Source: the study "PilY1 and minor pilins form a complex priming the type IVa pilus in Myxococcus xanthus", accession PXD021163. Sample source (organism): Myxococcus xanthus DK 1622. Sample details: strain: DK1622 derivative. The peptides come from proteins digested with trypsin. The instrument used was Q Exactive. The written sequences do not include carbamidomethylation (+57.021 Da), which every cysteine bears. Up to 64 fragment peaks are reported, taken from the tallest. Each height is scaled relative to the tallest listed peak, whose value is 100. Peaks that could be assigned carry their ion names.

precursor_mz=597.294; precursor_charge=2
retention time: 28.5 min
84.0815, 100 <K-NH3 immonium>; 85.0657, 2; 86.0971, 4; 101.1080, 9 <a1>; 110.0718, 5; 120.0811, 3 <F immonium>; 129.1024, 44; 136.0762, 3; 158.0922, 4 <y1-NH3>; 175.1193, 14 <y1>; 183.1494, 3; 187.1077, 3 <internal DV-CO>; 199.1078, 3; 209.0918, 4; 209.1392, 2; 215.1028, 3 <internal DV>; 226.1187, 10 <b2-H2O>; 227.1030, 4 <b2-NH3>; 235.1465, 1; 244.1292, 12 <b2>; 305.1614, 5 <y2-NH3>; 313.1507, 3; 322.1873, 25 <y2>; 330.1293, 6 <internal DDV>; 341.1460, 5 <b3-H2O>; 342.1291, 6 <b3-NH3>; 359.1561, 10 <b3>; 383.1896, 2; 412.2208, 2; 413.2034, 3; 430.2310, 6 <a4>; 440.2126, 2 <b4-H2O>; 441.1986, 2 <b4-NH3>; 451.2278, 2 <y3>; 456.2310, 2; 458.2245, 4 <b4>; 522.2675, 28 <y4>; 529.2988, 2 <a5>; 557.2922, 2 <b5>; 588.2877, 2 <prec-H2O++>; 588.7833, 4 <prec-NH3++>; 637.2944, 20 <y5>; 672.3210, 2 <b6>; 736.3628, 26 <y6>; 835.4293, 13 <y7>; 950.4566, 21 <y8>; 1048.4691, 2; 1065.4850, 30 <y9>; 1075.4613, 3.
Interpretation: KDDVVDAEFR [99%]
Monoisotopic mass: 1192.5724 Da
Share of listed intensity explained: 82%
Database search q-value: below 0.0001
From protein: Chaperone protein DnaK (dnaK, A0AAE6KSK2)
Organism: Myxococcus xanthus